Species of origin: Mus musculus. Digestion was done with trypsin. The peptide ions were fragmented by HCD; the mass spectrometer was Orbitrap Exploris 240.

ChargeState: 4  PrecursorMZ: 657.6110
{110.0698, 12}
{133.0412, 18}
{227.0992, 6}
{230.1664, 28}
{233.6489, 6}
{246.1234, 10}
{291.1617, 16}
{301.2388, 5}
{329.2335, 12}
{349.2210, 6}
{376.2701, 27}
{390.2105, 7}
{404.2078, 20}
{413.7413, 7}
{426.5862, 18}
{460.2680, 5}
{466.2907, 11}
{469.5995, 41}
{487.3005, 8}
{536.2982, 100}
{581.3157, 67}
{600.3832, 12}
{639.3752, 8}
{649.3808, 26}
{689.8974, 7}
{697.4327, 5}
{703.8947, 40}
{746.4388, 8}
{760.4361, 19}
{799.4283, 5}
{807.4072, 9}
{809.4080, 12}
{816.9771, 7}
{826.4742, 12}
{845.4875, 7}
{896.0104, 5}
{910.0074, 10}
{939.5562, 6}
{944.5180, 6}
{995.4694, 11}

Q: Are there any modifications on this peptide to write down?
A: Yes, the following: a TMT 6/10/11-plex tag on the N-terminus, a TMT 6/10/11-plex tag on K7, carbamidomethylation on C13, carbamidomethylation on C15 and a TMT 6/10/11-plex tag on K16.

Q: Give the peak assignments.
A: 376.2701 is y1 +K[TMT6plex], 536.2982 is y2 +C[Carbamidomethyl], 649.3808 is y3 +I, 809.4080 is y4 +C[Carbamidomethyl], 995.4694 is y6 +GE, 329.2335 is b1 +[TMT6plex]-V, 466.2907 is b2 +H, 233.6489 is b2++, 581.3157 is b3 +D, 291.1617 is b3++, 807.4072 is b5 +PE, 404.2078 is b5++, 639.3752 is b7++ +IK[TMT6plex], 426.5862 is b7+++, 703.8947 is b8++ +E, 469.5995 is b8+++, 760.4361 is b9++ +I, 816.9771 is b10++ +I, 845.4875 is b11++ +G, 910.0074 is b12++ +E, 301.2388 is a1, 227.0992 is int. PE, 487.3005 is int. K[TMT6plex]E, 600.3832 is int. EIK[TMT6plex], 697.4327 is int. PEIK[TMT6plex], 826.4742 is int. PEIK[TMT6plex]E, 939.5562 is int. PEIK[TMT6plex]EI, 110.0698 is immonium H, 133.0412 is immonium C(cam), 230.1664 is whole tag

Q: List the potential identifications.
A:
1. [TMT6plex]-VHDPEIK[TMT6plex]EIIGEC[Carbamidomethyl]IC[Carbamidomethyl]K[TMT6plex] - very strong, 99%

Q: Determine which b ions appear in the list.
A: b1, b2, b3, b5, b7, b8, b9, b10, b11 and b12.